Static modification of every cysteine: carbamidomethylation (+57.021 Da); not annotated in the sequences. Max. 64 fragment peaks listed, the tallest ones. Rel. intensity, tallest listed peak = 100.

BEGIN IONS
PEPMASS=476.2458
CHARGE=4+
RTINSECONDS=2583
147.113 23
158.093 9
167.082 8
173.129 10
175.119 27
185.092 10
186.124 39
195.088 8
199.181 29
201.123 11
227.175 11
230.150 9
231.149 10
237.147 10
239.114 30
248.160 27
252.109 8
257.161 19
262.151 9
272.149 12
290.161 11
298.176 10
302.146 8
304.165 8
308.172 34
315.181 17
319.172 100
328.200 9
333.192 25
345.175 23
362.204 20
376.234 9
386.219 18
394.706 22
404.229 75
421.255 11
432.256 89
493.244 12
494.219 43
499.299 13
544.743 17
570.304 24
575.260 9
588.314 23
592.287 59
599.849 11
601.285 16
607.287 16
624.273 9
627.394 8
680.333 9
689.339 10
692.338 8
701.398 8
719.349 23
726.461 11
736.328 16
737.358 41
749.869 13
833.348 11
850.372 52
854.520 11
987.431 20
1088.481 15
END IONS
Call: AGKFPSLLTHNENMNTK (firm, 99%)
Calculated monoisotopic mass: 1900.9465 Da
Matched intensity: 51%
Bonds covered: 13 of 16
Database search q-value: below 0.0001
Protein: Ribosomal protein (rpl10a, A0A8C4GSZ2)
Species: Dicentrarchus labrax
Neutral mass: 1900.954 Da
Residues the ladder does not order: A1-K3, P5-S6
Assigned peaks: y1 at 147.11, int PS-18 at 167.08, int SL-28 at 173.13, int PS at 185.09, int GK at 186.12, int SL at 201.12, y2-18 at 230.15, int TH at 239.11, y2 at 248.16, int HN at 252.11, b3 at 257.16, int PSL at 298.18, int GKF at 333.19, y3-17 at 345.18, y3 at 362.20, a4 at 376.23, b4-18 at 386.22, b4 at 404.23, y4 at 493.24, y8^2+ at 494.22, y9^2+ at 544.74, b6-18 at 570.30, b6 at 588.31, y10^2+ at 601.29, y5 at 607.29, y12-18^2+ at 692.34, b7 at 701.40, y6 at 736.33, y13^2+ at 749.87, y7-17 at 833.35, y7 at 850.37, y8 at 987.43, y9 at 1088.48
Likely also present: ILSGTVQVKPNIR [z=3] - y1 at 175.12, b2 at 227.18, y4 at 499.30, y5 at 627.39, y6 at 726.46, y7 at 854.52

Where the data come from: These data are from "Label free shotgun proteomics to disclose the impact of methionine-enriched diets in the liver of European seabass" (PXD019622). Source species: Dicentrarchus labrax. Liver protein extracted in urea/thiourea/CHAPS, 2-D cleanup, SP3 preparation, Trypsin/LysC digestion; nanoLC on 50 cm C18 EASY-Spray column coupled to Q Exactive, positive DDA top-10 HCD; TOP3 precursor-intensity label-free quantification. Recorded for this sample: material: liver; time: 85 days of feeding. Enzymatic digestion was performed using trypsin. Instrument used: Q Exactive.